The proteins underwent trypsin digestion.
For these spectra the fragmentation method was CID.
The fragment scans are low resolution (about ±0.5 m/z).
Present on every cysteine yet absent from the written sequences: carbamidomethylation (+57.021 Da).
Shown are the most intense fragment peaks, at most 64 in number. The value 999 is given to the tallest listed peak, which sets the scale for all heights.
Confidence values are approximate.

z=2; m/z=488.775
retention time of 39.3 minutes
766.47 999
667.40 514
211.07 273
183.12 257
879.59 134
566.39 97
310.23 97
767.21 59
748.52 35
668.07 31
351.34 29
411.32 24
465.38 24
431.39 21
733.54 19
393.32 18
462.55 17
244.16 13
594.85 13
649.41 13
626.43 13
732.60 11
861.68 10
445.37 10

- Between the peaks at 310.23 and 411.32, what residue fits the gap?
  The gap is 101.09, which matches threonine (T), residue mass 101.05.

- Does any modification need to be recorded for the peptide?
  None to report.

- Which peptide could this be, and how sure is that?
  PLVTTNFGK - firm, 99%

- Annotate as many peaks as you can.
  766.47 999 y(7)
667.40 514 y(6)
211.07 273 b(2)
183.12 257 a(2)
879.59 134 y(8)
566.39 97 y(5)
310.23 97 b(3)
767.21 59 n/a
748.52 35 y(7)-H2O
668.07 31 n/a
351.34 29 y(3)
411.32 24 b(4)
465.38 24 y(4)
431.39 21 y(8)-H2O++
733.54 19 n/a
393.32 18 b(4)-H2O
462.55 17 n/a
244.16 13 n/a
594.85 13 n/a
649.41 13 y(6)-H2O
626.43 13 b(6)
732.60 11 n/a
861.68 10 n/a
445.37 10 n/a